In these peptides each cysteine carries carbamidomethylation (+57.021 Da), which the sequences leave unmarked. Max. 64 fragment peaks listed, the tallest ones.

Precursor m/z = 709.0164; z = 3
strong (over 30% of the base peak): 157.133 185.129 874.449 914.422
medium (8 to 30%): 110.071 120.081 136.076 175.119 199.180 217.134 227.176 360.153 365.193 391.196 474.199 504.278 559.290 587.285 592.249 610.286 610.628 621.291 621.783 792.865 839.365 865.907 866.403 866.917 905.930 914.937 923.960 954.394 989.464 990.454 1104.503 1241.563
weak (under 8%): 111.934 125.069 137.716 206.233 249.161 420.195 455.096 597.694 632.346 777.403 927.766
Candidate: ALLPFDNLHDDPCLLTN(+0.98)R
Confidence: 0.98
Competing matches: -
Formula: C93H145N25O30S
Share of listed intensity explained: 66%
Backbone bonds with an ion: 11 of 17
Residues whose order the peaks leave open: A1-L2, F5-L8, C13-L14, T16-N17
Peak labels: 874.449 [y7] | 157.133 [a2] | 185.129 [b2] | 914.422 [y15(2+)] | 1241.563 [y10] | 175.119 [y1] | 120.081 [imm(F)] | 1104.503 [y9] | 110.071 [imm(H)] | 504.278 [y4] | 587.285 [internal-PFDNL] | 474.199 [internal-PFDN] | 989.464 [y8] | 391.196 [y3] | 866.403 [y14(2+)+i] | 227.176 [internal-LL] | 199.180 [internal-LL-28] | 621.291 [y10(2+)] | 365.193 [internal-NLH] | 865.907 [y14(2+)] | 777.403 [y6]

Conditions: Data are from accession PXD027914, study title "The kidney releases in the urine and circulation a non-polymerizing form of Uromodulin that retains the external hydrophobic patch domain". Species: Homo sapiens. Sample details: material: urine; method: Orbitrap Exploris 480, FAIMS 3 compensation voltages, 180 min gradient. Enzymatic digestion was performed using trypsin. Method used for fragmentation: HCD.